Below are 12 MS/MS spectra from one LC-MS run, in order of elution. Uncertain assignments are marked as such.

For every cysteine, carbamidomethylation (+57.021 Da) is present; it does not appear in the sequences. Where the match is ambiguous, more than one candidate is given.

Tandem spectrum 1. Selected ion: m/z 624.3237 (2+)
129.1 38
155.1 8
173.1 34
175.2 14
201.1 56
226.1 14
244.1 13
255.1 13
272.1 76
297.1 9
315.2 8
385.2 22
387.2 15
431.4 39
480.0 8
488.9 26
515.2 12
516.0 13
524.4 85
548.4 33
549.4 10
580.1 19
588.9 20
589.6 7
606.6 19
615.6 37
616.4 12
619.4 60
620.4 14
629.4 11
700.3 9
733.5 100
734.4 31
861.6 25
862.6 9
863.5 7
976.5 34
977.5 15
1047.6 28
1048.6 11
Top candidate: AEADKNAYIPR
Confidence: 99%
Formula: C54H86N16O18; Backbone bonds with an ion: 9 of 10; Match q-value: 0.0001
Ions assigned: 175.2 [y1] | 385.2 [y3] | 548.4 [y4] | 619.4 [y5] | 733.5 [y6] | 861.6 [y7] | 431.4 [y7++] | 976.5 [y8] | 1047.6 [y9] | 524.4 [y9++] | 588.9 [y10++] | 201.1 [b2] | 387.2 [b4] | 515.2 [b5] | 629.4 [b6] | 315.2 [b6++] | 700.3 [b7] | 863.5 [b8] | 580.1 [y10-H2O++] | 173.1 [a2] | 244.1 [a3] | 272.1 [b3 or y2] | 488.9 [y8++ or b9++] | 615.6 [precursor-H2O++] | 549.4 [y4 M+1] | 620.4 [y5 M+1] | 734.4 [y6 M+1] | 862.6 [y7 M+1] | 977.5 [y8 M+1] | 1048.6 [y9 M+1]

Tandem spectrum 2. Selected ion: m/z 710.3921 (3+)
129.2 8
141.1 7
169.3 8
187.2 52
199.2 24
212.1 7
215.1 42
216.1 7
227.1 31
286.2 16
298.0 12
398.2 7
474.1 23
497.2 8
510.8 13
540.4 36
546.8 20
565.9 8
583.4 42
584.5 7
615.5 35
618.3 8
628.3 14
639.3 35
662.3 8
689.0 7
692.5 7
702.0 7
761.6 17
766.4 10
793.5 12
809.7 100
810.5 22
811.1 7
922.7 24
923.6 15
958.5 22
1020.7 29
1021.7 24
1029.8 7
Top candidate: TIAPEPTPNSTPVIKPPGNAK
Confidence: 90%
Formula: C95H157N25O30; Backbone bonds with an ion: 8 of 20; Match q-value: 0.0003
Ions assigned: 583.4 [y6] | 923.6 [y9] | 1020.7 [y10] | 510.8 [y10++] | 662.3 [y13++] | 474.1 [y14+++] | 809.7 [y16++] | 540.4 [y16+++] | 922.7 [y18++] | 615.5 [y18+++] | 958.5 [y19++] | 639.3 [y19+++] | 215.1 [b2] | 286.2 [b3] | 129.2 [y1-H2O] | 692.5 [b7-H2O] | 187.2 [a2] | 584.5 [y6 M+1] | 1021.7 [y10 M+1]

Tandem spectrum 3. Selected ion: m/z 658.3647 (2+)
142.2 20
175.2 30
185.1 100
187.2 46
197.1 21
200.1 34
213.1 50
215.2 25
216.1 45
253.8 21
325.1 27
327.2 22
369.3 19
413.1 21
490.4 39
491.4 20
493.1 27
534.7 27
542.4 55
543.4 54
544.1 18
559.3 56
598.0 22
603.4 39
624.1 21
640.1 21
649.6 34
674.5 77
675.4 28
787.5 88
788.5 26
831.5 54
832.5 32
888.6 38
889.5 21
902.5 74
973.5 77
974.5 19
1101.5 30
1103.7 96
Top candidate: LVNTTIDGVVER
Confidence: 99%
Formula: C56H98N16O20; Backbone bonds with an ion: 7 of 11; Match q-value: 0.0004
Ions assigned: 175.2 [y1] | 559.3 [y5] | 674.5 [y6] | 787.5 [y7] | 888.6 [y8] | 1103.7 [y10] | 213.1 [b2] | 327.2 [b3] | 185.1 [a2] | 649.6 [precursor-H2O++] | 675.4 [y6 M+1] | 788.5 [y7 M+1] | 889.5 [y8 M+1]

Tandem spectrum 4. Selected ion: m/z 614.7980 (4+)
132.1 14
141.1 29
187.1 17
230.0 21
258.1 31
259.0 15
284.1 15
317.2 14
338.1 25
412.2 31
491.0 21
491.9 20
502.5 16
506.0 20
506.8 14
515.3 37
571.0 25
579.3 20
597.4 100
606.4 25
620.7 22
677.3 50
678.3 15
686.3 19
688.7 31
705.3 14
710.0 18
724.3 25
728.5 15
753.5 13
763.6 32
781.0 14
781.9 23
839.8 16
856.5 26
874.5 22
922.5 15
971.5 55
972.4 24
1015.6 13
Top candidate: APCVGLCDHAPAVEVGHNFLHR
Confidence: 90%
Formula: C106H162N34O30S2; Backbone bonds with an ion: 7 of 21; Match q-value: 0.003
Ions assigned: 686.3 [y5] | 412.2 [y6++] | 688.7 [y12++] | 724.3 [y13++] | 620.7 [y16+++] | 677.3 [y18+++] | 763.6 [y20+++] | 506.0 [b9++] | 141.1 [a2]

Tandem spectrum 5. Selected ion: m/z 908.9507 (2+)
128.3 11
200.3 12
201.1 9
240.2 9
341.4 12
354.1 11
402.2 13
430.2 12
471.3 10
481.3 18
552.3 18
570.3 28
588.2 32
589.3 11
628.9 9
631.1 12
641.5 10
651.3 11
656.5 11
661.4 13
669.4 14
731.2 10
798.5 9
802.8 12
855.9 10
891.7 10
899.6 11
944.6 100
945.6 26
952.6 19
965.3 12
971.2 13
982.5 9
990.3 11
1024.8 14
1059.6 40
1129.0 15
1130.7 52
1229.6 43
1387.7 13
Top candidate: VTGTASAVADPSVEELDR
Confidence: 90%
Formula: C75H125N21O31; Backbone bonds with an ion: 6 of 17; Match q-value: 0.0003
Ions assigned: 661.4 [y5] | 944.6 [y8] | 1059.6 [y9] | 1130.7 [y10] | 1229.6 [y11] | 1387.7 [y13] | 430.2 [b5] | 588.2 [b7] | 240.2 [b3-H2O] | 341.4 [b4-H2O] | 570.3 [b7-H2O] | 669.4 [b8-H2O] | 952.6 [b11-H2O] | 402.2 [a5] | 589.3 [b7 M+1] | 945.6 [y8 M+1]

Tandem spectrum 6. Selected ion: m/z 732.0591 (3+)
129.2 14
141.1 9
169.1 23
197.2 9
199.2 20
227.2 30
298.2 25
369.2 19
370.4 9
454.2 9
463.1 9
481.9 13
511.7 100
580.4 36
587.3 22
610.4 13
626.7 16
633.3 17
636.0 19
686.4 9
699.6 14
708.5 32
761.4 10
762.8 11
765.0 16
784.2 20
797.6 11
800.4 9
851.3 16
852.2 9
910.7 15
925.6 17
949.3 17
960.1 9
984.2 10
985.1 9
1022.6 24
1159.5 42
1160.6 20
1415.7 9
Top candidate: LLAPVTALGAQPYDSAGHGTVR
Confidence: 90%
Formula: C97H156N28O30; Backbone bonds with an ion: 8 of 21; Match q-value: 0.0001
Ions assigned: 1159.5 [y11] | 580.4 [y11++] | 1415.7 [y14] | 708.5 [y14++] | 765.0 [y15++] | 800.4 [y16++] | 851.3 [y17++] | 949.3 [y19++] | 633.3 [y19+++] | 227.2 [b2] | 298.2 [b3] | 910.7 [b19++] | 699.6 [y14-H2O++] | 199.2 [a2] | 1160.6 [y11 M+1]

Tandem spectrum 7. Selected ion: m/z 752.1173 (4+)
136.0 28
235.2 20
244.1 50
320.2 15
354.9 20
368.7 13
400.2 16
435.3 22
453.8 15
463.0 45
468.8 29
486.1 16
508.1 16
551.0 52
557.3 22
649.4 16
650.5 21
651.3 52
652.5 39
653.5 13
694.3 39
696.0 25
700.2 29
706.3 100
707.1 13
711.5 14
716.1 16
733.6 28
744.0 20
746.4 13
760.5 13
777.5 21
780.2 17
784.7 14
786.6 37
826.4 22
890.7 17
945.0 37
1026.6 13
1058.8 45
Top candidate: HGVEIDYRPVHTYTMSNDIQYIEPK
Confidence: 90%
Formula: C134H201N35O42S; Backbone bonds with an ion: 7 of 24; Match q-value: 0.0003
Ions assigned: 244.1 [y2] | 649.4 [y5] | 777.5 [y6] | 890.7 [y7] | 651.3 [b6] | 784.7 [b13++] | 557.3 [b14+++] | 1058.8 [b18++] | 706.3 [b18+++] | 744.0 [b19+++] | 786.6 [b20+++] | 760.5 [y6-NH3] | 486.1 [y4 or b8++] | 136.0 [imm(Y)]

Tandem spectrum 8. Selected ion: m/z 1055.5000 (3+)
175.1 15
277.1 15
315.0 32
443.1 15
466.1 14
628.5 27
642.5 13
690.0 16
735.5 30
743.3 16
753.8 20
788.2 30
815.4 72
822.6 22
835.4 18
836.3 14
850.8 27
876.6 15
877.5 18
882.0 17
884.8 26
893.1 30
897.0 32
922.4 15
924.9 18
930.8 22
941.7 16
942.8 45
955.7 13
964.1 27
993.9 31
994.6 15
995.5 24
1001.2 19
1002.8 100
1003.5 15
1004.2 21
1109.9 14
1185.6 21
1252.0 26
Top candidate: FEVTWGVETDTDDAEGRPVETSDVRPTR
Confidence: 90%
Formula: C134H206N38O51; Backbone bonds with an ion: 13 of 27; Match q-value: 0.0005
Ions assigned: 175.1 [y1] | 628.5 [y5] | 315.0 [y5++] | 743.3 [y6] | 735.5 [y13++] | 835.4 [y15++] | 893.1 [y16++] | 1001.2 [y18++] | 1252.0 [y23++] | 897.0 [y24+++] | 930.8 [y25+++] | 277.1 [b2] | 1003.5 [b18++] | 964.1 [b26+++] | 994.6 [b18-H2O++]

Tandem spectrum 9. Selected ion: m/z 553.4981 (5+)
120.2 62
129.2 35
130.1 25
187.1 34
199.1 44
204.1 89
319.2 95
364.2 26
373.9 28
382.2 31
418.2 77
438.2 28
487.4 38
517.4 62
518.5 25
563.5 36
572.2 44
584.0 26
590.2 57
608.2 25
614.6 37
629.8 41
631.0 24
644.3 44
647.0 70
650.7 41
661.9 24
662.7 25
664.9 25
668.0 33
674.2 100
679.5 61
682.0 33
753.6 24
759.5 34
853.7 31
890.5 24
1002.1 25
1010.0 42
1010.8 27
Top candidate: QLRPAWTFSTGLLNGHEGAPLVVDGK
Confidence: 90%
Formula: C125H195N35O36; Backbone bonds with an ion: 7 of 25; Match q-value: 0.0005
Ions assigned: 204.1 [y2] | 319.2 [y3] | 418.2 [y4] | 517.4 [y5] | 364.2 [y7++] | 647.0 [y13++] | 890.5 [b16++] | 129.2 [y1-H2O] | 120.2 [imm(F)] | 518.5 [y5 M+1]

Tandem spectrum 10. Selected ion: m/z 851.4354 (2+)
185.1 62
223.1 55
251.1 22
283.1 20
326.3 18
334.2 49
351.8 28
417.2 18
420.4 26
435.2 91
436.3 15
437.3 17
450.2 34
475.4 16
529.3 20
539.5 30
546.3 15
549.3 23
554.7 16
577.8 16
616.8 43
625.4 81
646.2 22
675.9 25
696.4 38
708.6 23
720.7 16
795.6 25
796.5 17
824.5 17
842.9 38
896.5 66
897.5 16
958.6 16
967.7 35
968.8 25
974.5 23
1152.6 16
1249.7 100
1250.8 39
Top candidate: SYTTPGQATVFVQFR
Confidence: 99%
Formula: C78H116N20O23; Backbone bonds with an ion: 10 of 14; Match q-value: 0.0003
Ions assigned: 450.2 [y3] | 549.3 [y4] | 696.4 [y5] | 795.6 [y6] | 896.5 [y7] | 967.7 [y8] | 1152.6 [y10] | 1249.7 [y11] | 625.4 [y11++] | 675.9 [y12++] | 251.1 [b2] | 475.4 [y8-H2O++] | 539.5 [y9-H2O++] | 334.2 [b3-H2O] | 435.2 [b4-H2O] | 223.1 [a2] | 842.9 [precursor-H2O++] | 436.3 [b4-H2O M+1] | 897.5 [y7 M+1] | 968.8 [y8 M+1] | 1250.8 [y11 M+1]

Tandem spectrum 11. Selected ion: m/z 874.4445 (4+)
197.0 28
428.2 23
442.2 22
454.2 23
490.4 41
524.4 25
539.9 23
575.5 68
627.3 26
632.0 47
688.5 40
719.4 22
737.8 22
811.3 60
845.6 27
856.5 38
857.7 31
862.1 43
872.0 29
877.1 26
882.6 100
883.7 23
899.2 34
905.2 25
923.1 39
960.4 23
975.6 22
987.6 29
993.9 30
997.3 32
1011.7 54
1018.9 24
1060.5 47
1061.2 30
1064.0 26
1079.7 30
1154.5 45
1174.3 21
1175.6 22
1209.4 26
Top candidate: RIEELIGAPVALLSTSPERDDTILM(ox)HNPFED
Confidence: 90%
Formula: C152H244N40O52S; Backbone bonds with an ion: 10 of 30; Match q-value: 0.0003
Ions assigned: 905.2 [y7] | 923.1 [y15++] | 1060.5 [y18++] | 1209.4 [y21++] | 872.0 [y23+++] | 811.3 [b7] | 882.6 [b8] | 442.2 [b8++] | 490.4 [b9++] | 539.9 [b10++] | 575.5 [b11++] | 632.0 [b12++] | 688.5 [b13++] | 997.3 [b27+++] | 883.7 [b8 M+1]

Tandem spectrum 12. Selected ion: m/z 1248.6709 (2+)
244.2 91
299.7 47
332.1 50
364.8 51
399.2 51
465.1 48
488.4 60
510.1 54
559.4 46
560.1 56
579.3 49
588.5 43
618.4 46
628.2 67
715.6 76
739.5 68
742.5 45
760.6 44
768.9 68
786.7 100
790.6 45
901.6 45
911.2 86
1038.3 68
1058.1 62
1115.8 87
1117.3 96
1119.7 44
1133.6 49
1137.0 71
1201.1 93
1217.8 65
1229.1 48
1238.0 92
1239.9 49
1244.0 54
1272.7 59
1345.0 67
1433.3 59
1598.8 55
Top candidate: DAVILEKMEFPEPVIEIAVEPK
Confidence: 45%
Runners-up: SLVAVPITGQM(ox)AARPAEEVAEIAR via the M+1 peak - 15%
Ions assigned for the first candidate: 244.2 [y2] | 399.2 [b4] | 1598.8 [b14] | 1239.9 [precursor-H2O++]

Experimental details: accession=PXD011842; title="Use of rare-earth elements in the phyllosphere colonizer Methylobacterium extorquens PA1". Taxon: Methylorubrum extorquens PA1. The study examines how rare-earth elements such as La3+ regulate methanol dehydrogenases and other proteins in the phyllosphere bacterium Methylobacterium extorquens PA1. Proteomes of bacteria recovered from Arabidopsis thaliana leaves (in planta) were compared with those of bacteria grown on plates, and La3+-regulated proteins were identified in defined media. Conditions of this sample: strain: PA1; material: bacterial cells. Cleavage enzyme: trypsin. Instrument: Orbitrap Fusion; fragmentation: HCD. Fragment m/z values are accurate only to about 0.5.